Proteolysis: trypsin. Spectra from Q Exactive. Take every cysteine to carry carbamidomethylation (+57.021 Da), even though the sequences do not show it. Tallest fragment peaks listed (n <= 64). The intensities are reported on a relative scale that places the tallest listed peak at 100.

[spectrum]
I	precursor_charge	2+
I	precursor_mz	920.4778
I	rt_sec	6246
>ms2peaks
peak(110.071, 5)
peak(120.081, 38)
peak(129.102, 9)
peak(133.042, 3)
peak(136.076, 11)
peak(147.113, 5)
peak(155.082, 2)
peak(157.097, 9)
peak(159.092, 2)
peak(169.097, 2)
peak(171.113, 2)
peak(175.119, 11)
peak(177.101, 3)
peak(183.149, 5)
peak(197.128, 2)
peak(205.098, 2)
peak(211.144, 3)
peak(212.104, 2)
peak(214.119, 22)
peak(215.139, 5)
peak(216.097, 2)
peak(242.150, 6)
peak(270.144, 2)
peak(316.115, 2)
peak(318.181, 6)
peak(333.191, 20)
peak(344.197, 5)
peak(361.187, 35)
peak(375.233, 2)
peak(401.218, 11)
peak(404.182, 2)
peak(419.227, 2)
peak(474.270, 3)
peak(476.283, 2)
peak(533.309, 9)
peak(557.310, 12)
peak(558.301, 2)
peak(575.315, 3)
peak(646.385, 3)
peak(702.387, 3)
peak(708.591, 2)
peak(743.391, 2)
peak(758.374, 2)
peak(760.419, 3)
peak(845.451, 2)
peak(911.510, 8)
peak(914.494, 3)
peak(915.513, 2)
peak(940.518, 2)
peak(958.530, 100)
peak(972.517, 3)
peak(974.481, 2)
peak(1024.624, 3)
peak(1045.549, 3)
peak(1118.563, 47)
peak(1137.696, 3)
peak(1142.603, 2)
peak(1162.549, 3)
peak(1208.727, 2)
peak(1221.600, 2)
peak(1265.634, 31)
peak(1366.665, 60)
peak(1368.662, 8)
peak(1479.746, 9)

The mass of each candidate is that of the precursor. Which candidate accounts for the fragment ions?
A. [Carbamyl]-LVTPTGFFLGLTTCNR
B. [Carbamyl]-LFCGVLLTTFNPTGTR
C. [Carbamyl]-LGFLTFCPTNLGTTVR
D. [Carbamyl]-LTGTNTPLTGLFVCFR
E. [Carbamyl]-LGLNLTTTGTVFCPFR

Candidate C: [Carbamyl]-LGFLTFCPTNLGTTVR. The b and y ions that match come to 2 for A, 3 for B, 16 for C, 2 for D and 4 for E.

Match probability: 90%
Annotated peaks: y9 958.530, y12 1366.665, y10 1118.563, imm(F) 120.081, b3 361.187, y11 1265.634, b2 214.119, a3 333.191, b5-18 557.310, y1 175.119, y5 533.309, a1 129.102, b1 157.097, y13 1479.746, GFL internal 318.181, LT internal 215.139, y6 646.385, b4 474.270, y7 760.419, GF-28 internal 177.101, b5 575.315, imm(C(cam)) 133.042, GFLT internal 419.227, y7-17 743.391, y9-18 940.518, LT-18 internal 197.128, LG internal 171.113, GF internal 205.098, y4 476.283, y3 375.233, TN internal 216.097